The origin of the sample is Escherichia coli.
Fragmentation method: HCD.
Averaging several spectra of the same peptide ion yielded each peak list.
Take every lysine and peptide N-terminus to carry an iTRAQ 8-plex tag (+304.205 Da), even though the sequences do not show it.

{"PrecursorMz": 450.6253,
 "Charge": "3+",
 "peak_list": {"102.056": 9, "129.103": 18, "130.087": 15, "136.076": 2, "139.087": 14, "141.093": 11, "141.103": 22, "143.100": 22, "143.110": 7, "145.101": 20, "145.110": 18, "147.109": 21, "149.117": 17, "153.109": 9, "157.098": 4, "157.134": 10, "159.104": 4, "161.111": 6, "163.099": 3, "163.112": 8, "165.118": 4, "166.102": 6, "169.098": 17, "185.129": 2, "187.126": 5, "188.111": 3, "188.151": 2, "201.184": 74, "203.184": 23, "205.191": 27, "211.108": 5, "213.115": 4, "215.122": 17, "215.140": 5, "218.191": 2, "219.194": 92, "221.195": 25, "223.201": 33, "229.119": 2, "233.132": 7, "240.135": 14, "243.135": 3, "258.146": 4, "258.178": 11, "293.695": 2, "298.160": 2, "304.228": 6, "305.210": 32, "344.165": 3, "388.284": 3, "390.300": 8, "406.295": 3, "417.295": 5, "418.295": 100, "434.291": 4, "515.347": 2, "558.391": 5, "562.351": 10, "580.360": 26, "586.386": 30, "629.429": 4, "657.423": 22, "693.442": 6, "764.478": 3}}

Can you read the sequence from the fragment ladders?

Charge 3+ and m/z 450.6253 put the neutral mass of the precursor at 1348.854 Da.

From the C-terminus, the y series, with water plus one proton (19.018) as its origin:
y2 580.360: +561.342 = a gap (could be E + K(+304.21), in either order)
y3 693.442: +113.082 = L/I
y4 764.478: +71.036 = A
Beyond the last y ion, up to the whole peptide (MH+): 585.38 = a gap of unknown composition

In the b series, reading runs from the N-terminus and begins at a proton (1.007):
b1 418.295: +417.288 = L/I with the terminal +304.21
b2 515.347: +97.052 = P
b3 586.386: +71.039 = A
b4 657.423: +71.037 = A
Last b ion to MH+ minus water: 674.43 = a gap of unknown composition

Putting the steps together: LPAAL(561.342 Da). This is not a full sequence. Leu and Ile weigh the same, so both are written L.

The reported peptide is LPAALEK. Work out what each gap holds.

561.342 = EK(+304.21) (calculated 561.343)
The peptide's calculated mass is 1348.854 Da.

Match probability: 95%
What each peak is:
immonium E	102.056
internal-PAA	240.135
whole tag	305.210
a1	390.300
b1	418.295
y1-NH3	434.291
b2	515.347
a3	558.391
y2-H2O	562.351
y2	580.360
b3	586.386
a4	629.429
b4	657.423
y3	693.442
y4	764.478